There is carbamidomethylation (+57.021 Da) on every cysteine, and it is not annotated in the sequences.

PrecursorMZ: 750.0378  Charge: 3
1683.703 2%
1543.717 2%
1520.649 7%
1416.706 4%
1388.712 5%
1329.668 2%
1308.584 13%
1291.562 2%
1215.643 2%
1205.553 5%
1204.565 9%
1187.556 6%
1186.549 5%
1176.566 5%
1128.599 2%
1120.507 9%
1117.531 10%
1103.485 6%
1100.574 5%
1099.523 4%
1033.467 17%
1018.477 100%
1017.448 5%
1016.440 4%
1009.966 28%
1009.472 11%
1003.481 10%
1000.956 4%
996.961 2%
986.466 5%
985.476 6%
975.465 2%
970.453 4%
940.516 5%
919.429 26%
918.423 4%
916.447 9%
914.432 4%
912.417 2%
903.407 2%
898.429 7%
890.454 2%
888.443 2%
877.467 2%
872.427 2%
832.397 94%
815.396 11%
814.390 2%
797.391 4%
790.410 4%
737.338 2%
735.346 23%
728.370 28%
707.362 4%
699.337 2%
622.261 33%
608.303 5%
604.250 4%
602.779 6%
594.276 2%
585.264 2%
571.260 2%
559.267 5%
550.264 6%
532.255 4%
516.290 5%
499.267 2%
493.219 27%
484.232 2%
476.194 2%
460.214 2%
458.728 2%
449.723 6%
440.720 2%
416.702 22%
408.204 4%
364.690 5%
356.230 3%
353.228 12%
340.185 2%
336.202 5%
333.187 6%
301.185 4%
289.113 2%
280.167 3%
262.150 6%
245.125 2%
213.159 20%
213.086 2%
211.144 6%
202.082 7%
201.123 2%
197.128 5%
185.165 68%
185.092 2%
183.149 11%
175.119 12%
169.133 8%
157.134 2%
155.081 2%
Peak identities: y(1) +R 175.119, y(2) +S 262.150, y(3) +A 333.187, y(4) +C 493.219, y(5) +E 622.261, y(6) +L 735.346, y(7) +P 832.397, y(7)^2 416.702, y(8) +S 919.429, y(8)^2 460.214, y(9) +N 1033.467, y(10) +S 1120.507, y(12) +ST 1308.584, y(14) +PD 1520.649, y(15) +Y 1683.703, y(18)^2 +PVR 1018.477, b(2) +VL 213.159, b(8) 940.516, b(10) +ST 1128.599, b(11) +S 1215.643, b(12) +N 1329.668, b(13) +S 1416.706, y(2)-NH3 245.125, y(4)-NH3 476.194, y(5)-H2O 604.250, y(7)-H2O 814.390, y(9)-NH3 1016.440, y(10)-NH3 1103.485, y(12)-NH3 1291.562, y(18)-H2O^2 1009.472, y(18)-NH3^2 1009.966, b(18)-NH3^2 985.476, a(2) 185.165, a(13) 1388.712, int. PV-CO 169.133, int. LP-CO 183.149, int. SP 185.092, int. PV 197.128, int. SN 202.082, int. LP 211.144, int. PD 213.086, int. SNS 289.113, int. PLE 340.185, int. PVR 353.228, int. PVRY 516.290, int. RYPD 532.255, int. PVRYPD 728.370, y(9)-NH3+i 1017.448
Putative peptide: VLPVRYPDSTSNSPLECASR
ID confidence: high
Formula: C95H154N28O33S
Intensity explained: 76%
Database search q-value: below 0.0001
Order not shown by the fragments: V1-L2, P3-R5, P7-D8, S9-T10

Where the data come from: Organism: Dreissena polymorpha. Digestion of the proteins employed trypsin. The measurements were made on Q Exactive.